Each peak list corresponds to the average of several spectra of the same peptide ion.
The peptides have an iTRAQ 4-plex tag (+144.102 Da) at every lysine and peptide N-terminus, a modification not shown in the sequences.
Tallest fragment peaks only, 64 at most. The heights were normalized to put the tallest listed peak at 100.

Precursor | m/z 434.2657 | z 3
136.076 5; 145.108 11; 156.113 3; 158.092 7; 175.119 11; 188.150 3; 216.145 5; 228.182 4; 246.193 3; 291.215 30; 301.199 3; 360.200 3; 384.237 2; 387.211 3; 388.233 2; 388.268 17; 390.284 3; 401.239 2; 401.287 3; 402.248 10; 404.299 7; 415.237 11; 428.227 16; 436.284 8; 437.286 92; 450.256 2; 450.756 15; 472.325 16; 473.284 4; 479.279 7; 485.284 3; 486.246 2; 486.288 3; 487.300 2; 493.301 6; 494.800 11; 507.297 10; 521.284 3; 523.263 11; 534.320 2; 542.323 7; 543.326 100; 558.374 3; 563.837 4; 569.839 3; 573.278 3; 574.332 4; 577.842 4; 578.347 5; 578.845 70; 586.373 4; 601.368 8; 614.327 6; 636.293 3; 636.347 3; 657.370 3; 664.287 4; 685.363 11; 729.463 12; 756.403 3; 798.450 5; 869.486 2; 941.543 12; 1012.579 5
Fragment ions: y1 at 175.12, y3 at 401.29, y4 at 472.33, y5 at 601.37, y6++ at 437.29, y7++ at 494.80, y8++ at 543.33, b1 at 216.15, b3 at 428.23, b5++ at 415.24, b6++ at 450.76, b7++ at 507.30, b8++ at 563.84, y1-NH3 at 158.09, y7-NH3++ at 486.29, y8-H2O++ at 534.32, a1 at 188.15, int. KE-H2O at 384.24, int. DK at 388.23, int. KE at 402.25, int. KEA at 473.28, int. PDK at 485.28, int. KEAI at 586.37, int. PDKE at 614.33, int. PDKEA at 685.36, int. PDKEAI at 798.45, cleaved tag at 145.11
Match: APDKEAILR
Posterior probability: 99%
Modified residues: only the fixed ones | Matched intensity: 58% | Order not shown by the fragments: none

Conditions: The sample is from Plasmodium falciparum. The technique used to fragment the peptides was HCD.